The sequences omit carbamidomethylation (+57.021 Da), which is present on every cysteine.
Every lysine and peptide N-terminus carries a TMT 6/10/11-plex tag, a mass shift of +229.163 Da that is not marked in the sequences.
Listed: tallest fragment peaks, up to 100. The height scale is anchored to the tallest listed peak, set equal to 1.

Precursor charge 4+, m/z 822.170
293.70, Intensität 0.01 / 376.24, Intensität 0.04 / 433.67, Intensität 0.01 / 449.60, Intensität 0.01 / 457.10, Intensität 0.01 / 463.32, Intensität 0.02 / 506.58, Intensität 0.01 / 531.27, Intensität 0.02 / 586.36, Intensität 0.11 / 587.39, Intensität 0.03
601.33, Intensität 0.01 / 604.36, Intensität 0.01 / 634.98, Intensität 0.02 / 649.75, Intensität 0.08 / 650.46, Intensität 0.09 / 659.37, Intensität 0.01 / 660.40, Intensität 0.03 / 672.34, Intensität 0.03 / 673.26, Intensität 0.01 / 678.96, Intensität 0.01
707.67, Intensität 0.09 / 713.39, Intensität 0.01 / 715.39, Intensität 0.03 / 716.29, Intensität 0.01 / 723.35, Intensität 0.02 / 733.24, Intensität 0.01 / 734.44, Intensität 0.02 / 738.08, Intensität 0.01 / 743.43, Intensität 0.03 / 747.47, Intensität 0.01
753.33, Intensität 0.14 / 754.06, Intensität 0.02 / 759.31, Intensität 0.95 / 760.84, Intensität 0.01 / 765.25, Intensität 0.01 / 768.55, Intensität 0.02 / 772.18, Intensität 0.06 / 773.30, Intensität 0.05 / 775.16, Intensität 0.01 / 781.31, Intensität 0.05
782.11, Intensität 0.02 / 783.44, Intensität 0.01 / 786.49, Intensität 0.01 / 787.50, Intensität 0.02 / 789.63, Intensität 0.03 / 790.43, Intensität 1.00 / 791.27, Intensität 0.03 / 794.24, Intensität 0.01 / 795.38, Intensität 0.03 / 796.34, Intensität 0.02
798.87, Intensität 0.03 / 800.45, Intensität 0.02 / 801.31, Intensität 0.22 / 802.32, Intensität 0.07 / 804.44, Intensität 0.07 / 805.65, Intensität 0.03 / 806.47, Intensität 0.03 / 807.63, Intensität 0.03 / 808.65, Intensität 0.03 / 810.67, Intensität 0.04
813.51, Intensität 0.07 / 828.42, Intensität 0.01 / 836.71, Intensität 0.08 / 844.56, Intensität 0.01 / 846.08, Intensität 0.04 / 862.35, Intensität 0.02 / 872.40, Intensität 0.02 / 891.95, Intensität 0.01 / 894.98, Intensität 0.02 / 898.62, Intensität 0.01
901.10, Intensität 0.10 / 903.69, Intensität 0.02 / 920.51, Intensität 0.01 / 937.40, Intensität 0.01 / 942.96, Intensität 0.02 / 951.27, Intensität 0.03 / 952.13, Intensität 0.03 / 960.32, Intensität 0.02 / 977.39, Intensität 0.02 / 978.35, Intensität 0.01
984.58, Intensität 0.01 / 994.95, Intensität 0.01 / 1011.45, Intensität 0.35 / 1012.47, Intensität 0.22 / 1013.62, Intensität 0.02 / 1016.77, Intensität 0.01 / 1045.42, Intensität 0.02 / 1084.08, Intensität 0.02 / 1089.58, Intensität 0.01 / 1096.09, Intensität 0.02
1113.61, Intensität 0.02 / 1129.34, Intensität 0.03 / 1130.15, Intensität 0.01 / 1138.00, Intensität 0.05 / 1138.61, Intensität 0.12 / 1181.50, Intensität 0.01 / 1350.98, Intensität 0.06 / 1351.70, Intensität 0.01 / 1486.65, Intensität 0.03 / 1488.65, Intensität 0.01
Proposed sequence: EPSEEPLPM(+15.99)ETEEEDPKEEPIK [99%]
Modified residues: oxidation on M9 | Chemical formula: C134[13C]12H232N27[15N]3O52S | Monoisotopic mass: 3284.6466 Da | Bond coverage: 10 of 21 | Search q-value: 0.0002 | Measured neutral mass: 3284.651 Da
Ion assignments:
- y1, 376.24
- y3, 586.36
- y4, 715.39
- y8²⁺, 707.67
- y9²⁺, 772.18
- y10²⁺, 836.71
- y11²⁺, 901.10
- y15²⁺, 1138.00
- y15³⁺, 759.31
- b4, 672.34
- b5, 801.31
- b7, 1011.45
- b11²⁺, 743.43
- b12-H2O²⁺, 798.87
- y15-H2O³⁺ or y15-NH3³⁺, 753.33
- y3 iso1, 587.39
- b4 iso1, 673.26
- y4 iso1, 716.29
- b5 iso1, 802.32
- b7 iso1, 1012.47

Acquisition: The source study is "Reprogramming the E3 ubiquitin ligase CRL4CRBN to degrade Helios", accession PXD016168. The sample comes from Homo sapiens. Urea lysis, reduction/alkylation, methanol/chloroform precipitation, LysC/trypsin digestion, TMT 11-plex labelling, high-pH reversed-phase fractionation into 24 pooled fractions; nanoLC 190 min gradient on Orbitrap Fusion Lumos. Experimental condition: run type: fraction series; strain: Jurkat; material: cells; health: T-cell acute lymphoblastic leukemia cell line; time: 4 hours; tmt channels: vehicle (DMSO) x3, ALV1 1 µM, ALV2 1 µM; fraction: 1. Digestion protease: trypsin. Precursors were fragmented using CID; instrument: Orbitrap Fusion Lumos. Expect fragment mass errors of up to 0.5 m/z.